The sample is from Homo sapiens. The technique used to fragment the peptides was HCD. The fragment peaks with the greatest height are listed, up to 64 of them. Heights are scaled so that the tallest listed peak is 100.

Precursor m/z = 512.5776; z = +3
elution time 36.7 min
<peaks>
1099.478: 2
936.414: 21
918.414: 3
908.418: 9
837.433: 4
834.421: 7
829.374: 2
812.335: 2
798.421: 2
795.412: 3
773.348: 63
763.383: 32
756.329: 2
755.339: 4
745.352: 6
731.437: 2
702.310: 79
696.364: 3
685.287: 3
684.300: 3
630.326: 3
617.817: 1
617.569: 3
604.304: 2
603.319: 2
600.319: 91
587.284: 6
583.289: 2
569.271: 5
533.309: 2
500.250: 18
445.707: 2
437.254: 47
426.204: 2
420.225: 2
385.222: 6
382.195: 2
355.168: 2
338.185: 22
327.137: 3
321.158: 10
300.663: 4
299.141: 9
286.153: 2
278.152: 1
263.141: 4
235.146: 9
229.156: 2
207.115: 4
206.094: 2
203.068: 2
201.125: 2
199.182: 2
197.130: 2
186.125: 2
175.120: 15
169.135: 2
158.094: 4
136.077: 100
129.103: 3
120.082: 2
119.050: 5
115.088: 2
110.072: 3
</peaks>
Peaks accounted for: 175.12 [y1 +R]; 338.19 [y2 +Y]; 437.25 [y3 +V]; 600.32 [y4 +Y]; 300.66 [y4++]; 763.38 [y5 +Y]; 382.20 [y5++]; 834.42 [y6 +A]; 286.15 [b2 +RE]; 385.22 [b3 +V]; 500.25 [b4 +D]; 587.28 [b5 +S]; 702.31 [b6 +D]; 773.35 [b7 +A]; 936.41 [b8 +Y]; 1099.48 [b9 +Y]; 158.09 [y1-NH3]; 321.16 [y2-NH3]; 420.23 [y3-NH3]; 583.29 [y4-NH3]; 569.27 [b5-H2O]; 684.30 [b6-H2O]; 685.29 [b6-NH3]; 755.34 [b7-H2O]; 756.33 [b7-NH3]; 745.35 [a7]; 908.42 [a8]; 203.07 [internal DS]; 235.15 [internal YV-CO]; 263.14 [internal YV]; 299.14 [internal YY-CO]; 327.14 [internal YY]; 426.20 [internal YYV]; 136.08 [Y immonium]
Proposed peptide: REVDSDAYYVYR
Probability: 99%
PTMs: none; Formula: C68H98N18O23; Calculated mass: 1534.7052 Da; Error: +3.7 ppm; Explained intensity: 90%; Bond coverage: 10 of 11; Protein: Platelet-derived growth factor receptor beta (PDGFRB, P09619); Location: 197-208; Observed mass: 1534.711 Da